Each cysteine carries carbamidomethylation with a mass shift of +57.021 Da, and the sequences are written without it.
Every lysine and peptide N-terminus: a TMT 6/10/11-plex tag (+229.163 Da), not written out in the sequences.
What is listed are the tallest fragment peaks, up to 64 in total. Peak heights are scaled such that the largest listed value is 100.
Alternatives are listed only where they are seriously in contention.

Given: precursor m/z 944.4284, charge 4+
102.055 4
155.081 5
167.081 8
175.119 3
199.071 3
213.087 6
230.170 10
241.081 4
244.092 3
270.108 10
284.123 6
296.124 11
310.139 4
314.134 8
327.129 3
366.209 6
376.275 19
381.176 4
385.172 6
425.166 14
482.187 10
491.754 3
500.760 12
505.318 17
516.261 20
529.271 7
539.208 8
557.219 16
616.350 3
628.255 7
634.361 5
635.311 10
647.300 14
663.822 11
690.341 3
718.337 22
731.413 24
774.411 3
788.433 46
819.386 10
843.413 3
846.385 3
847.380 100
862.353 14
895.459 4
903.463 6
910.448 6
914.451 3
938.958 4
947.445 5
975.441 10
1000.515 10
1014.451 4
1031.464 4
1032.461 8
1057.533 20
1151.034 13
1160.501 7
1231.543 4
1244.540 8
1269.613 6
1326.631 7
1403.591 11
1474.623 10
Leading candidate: GGGDMAEPSEAGDAPPDDGPPGELGPDGPDGPEEK (0.99)
Mods: only the fixed ones | Calculated monoisotopic mass: 3773.6892 Da | Bond coverage: 21 of 34 | Protein: U1 small nuclear ribonucleoprotein 70 kDa (SNRNP70, P08621) | Location: 312-346 | Termini: one end was not made by the enzyme | Stretches of unproven order: G1-D4, P8-S9, G12-D13, P15-D18, P20-L24, P26-D27
Marked peaks:
| m/z | ion |
|---|---|
| 102.055 | E immonium |
| 155.081 | internal GP |
| 213.087 | internal PD |
| 230.170 | cleaved tag |
| 244.092 | internal AGD |
| 270.108 | internal DGP |
| 284.123 | internal DAP |
| 296.124 | internal EPS-H2O |
| 310.139 | internal PPD |
| 314.134 | internal EPS |
| 327.129 | internal GPDG |
| 366.209 | y4²⁺ |
| 376.275 | y1 |
| 381.176 | internal DAPP |
| 385.172 | internal AEPS |
| 425.166 | internal PPDD |
| 482.187 | internal PPDDG |
| 491.754 | y7-H2O²⁺ |
| 500.760 | y7²⁺ |
| 505.318 | y2 |
| 516.261 | b4 |
| 529.271 | y8²⁺ |
| 539.208 | internal PDGPDG |
| 557.219 | internal PSEAGD |
| 616.350 | y3-H2O |
| 634.361 | y3 |
| 635.311 | y10²⁺ |
| 647.300 | b5 |
| 663.822 | y11²⁺ |
| 690.341 | a6 |
| 718.337 | b6 |
| 731.413 | y4 |
| 788.433 | y5 |
| 819.386 | a7 |
| 847.380 | b7 |
| 903.463 | y6 |
| 910.448 | y16²⁺ |
| 938.958 | y17²⁺ |
| 1000.515 | y7 |
| 1031.464 | b9 |
| 1057.533 | y8 |
| 1151.034 | y21²⁺ |
| 1160.501 | b10 |
| 1231.543 | b11 |
| 1269.613 | y10 |
| 1326.631 | y11 |
| 1403.591 | b13 |
| 1474.623 | b14 |

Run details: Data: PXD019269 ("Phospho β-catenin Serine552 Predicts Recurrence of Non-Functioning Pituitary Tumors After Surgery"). The sample analysed here came from Homo sapiens. Sample conditions: material: pituitary tumour tissue; clinical group: non-functioning pituitary tumour; extract: TiO2 phosphopeptide enrichment; tmt channels: non-invasive/non-recurrent (126), invasive (127, 129), recurrent (130); fraction: bRPLC fraction 12. The digestion used trypsin. Spectra were recorded on LTQ Orbitrap using HCD fragmentation.